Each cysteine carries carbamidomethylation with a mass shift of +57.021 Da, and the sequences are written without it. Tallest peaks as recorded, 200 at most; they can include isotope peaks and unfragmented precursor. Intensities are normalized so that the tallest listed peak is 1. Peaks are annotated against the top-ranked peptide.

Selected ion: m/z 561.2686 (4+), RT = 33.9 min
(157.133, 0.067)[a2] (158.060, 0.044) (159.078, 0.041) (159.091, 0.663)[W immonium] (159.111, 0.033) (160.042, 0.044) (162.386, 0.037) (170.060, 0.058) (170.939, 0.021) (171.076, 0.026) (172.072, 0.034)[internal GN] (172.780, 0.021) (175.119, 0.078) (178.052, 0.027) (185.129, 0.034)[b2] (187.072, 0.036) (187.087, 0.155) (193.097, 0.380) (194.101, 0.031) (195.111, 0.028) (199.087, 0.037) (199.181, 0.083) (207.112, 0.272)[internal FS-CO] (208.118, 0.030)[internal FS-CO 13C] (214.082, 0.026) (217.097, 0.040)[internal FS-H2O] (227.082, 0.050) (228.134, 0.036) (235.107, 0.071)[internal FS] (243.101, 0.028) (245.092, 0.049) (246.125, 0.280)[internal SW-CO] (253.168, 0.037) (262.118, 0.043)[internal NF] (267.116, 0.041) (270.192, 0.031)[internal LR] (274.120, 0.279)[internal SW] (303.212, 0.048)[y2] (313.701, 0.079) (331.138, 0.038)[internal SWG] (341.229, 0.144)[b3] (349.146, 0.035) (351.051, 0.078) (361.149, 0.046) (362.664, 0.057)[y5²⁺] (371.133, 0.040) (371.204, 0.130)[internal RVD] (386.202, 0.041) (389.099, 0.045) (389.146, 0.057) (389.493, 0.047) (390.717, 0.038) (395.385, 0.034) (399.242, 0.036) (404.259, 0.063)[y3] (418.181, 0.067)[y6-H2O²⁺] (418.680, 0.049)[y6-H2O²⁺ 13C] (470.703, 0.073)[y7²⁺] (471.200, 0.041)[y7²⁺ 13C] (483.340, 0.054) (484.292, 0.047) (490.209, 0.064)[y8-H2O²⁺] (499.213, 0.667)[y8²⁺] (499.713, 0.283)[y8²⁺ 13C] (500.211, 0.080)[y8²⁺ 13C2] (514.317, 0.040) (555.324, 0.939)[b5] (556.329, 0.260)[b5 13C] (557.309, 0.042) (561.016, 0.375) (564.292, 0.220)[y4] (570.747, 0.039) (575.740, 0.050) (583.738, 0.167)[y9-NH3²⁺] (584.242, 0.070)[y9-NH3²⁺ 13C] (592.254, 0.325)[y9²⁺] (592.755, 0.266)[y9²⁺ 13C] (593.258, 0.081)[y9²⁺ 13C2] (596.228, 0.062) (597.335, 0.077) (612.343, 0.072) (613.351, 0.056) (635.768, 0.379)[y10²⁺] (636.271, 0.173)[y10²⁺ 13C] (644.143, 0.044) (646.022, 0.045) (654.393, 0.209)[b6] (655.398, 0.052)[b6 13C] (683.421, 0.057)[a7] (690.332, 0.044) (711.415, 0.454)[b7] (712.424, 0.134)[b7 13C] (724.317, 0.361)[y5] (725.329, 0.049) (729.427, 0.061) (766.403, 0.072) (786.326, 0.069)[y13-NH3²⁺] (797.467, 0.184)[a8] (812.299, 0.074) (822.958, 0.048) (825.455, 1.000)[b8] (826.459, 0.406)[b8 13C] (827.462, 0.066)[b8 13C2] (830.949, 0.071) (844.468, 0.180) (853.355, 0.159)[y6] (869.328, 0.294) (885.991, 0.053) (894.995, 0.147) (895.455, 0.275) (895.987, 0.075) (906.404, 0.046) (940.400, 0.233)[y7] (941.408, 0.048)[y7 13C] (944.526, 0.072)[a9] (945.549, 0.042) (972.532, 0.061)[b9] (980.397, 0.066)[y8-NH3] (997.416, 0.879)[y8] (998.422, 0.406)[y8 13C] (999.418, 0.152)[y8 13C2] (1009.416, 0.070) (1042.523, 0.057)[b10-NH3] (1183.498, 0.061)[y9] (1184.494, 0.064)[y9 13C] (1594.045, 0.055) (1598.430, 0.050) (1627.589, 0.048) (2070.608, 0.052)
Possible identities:
1. ALRVDVGNFSWGSECCTRK	99%
Chemical formula: C94H148N30O30S2; Error: +1.5 ppm; Bond coverage: 15 of 18; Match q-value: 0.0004; Measured neutral mass: 2241.045 Da; Residues whose order the peaks leave open: A1-L2, V4-D5, R18-K19

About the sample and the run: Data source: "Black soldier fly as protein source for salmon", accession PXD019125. The sample under study is from Salmo salar. The sample: material: skin mucus; time: 7 weeks of feeding. The digesting enzyme was trypsin. Spectra were acquired by HCD fragmentation; the instrument was Q Exactive.